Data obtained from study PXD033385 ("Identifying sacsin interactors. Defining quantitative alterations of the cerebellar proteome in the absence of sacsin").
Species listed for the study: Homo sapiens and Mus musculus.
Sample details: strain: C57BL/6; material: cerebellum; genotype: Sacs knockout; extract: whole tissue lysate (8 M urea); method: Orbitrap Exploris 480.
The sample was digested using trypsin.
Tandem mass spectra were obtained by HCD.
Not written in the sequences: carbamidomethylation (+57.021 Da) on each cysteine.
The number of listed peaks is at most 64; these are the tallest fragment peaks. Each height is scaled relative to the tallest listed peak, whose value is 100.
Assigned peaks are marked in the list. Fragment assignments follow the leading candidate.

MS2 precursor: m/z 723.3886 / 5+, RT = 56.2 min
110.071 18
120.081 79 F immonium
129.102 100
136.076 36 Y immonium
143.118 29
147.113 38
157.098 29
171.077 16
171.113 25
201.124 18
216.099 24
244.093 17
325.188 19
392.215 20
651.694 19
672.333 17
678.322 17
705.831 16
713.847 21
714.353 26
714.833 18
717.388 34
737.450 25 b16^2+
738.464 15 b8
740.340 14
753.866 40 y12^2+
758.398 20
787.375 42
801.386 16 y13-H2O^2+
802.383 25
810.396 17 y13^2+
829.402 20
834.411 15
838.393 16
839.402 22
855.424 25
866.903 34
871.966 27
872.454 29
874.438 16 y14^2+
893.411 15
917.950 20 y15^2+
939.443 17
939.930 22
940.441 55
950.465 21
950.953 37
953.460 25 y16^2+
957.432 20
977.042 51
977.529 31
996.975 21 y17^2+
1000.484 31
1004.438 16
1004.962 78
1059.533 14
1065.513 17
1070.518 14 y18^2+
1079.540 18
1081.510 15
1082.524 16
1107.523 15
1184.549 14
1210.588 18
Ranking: {"GRGALLAVKPLGPTAAFSASQIPSEREDVQYDLR": "about even"}